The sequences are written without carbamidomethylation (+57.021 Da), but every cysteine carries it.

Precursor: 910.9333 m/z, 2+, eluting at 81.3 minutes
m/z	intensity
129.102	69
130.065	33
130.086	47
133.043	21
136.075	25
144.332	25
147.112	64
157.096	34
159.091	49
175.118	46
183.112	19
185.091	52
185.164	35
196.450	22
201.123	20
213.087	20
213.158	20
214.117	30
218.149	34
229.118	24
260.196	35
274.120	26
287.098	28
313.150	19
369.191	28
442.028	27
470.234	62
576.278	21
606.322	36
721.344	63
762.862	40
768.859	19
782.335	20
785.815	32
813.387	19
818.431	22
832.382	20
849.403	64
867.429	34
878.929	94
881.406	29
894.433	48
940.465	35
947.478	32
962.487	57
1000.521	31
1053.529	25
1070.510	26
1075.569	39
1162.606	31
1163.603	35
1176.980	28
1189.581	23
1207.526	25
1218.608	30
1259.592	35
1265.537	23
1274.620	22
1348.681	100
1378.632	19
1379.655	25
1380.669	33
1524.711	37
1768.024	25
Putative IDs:
1. GGVASGFQHVVTNDM(ox)SAK | strong, 90%
PTMs: oxidation on M15
Precursor error: -0.1 ppm
Intensity explained: 23%
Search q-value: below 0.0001
From protein: Scinderin like b (scinlb, A0A671XT38)
Position in protein: 167-184
Species: Sparus aurata
Precursor neutral mass: 1819.852 Da
Order not fixed by the main ion series: G1-V3, S5-F7, Q8-V10, T12-S16
Peak labels: y1-H2O at 129.102, y1-NH3 at 130.086, y1 at 147.112, y2-NH3 at 201.123, b3 at 214.117, y2 at 218.149, b7 at 576.278, y14 2+ at 768.859, y7 at 782.335, precursor-CH4SO 2+ at 878.929, y8 at 881.406, b10 at 940.465, y10-CH4SO at 1053.529

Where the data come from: The analysed material came from Sparus aurata. Sample conditions: material: skin mucus; treatment: hypoxia. Peptides were generated by digestion with trypsin. The instrument was Q Exactive.